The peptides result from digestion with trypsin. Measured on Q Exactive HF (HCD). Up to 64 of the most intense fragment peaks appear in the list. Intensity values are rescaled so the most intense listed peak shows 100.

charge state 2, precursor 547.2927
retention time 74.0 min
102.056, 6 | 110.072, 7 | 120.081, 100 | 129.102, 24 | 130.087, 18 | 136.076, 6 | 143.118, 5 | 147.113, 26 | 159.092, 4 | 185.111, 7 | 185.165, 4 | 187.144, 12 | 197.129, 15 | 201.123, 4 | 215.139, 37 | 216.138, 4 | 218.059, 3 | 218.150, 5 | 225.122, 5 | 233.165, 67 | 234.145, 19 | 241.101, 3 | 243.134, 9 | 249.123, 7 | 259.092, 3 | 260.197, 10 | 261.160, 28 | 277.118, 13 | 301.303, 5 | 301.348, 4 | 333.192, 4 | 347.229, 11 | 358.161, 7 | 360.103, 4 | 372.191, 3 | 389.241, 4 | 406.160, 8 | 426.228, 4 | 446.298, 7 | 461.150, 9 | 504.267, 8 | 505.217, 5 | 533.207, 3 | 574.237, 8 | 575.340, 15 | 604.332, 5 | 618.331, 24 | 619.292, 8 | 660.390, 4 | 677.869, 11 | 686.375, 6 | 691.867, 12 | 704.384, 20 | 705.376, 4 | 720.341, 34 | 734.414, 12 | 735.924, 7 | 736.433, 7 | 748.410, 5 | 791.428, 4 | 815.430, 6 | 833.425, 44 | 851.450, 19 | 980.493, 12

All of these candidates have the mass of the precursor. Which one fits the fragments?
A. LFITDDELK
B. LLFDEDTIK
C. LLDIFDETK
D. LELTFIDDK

Option A.

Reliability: almost certain
Interpreted peaks:
102.06,E immonium
120.08,F immonium
129.10,y1-H2O
130.09,y1-NH3
147.11,y1
187.14,internal IT-CO
197.13,internal IT-H2O
215.14,internal IT
233.17,a2
260.20,y2
261.16,b2
358.16,internal DEL
360.10,internal DDE
389.24,y3
461.15,internal TDDE
504.27,y4
619.29,y5
720.34,y6
833.43,y7
980.49,y8
Probable co-eluting peptide: ELFEEVISK, 2+, precursor 547.29. Ions: y2 234.15, b2 243.13, y3 347.23, y4 446.30, y5 575.34, y6 704.38, y7 851.45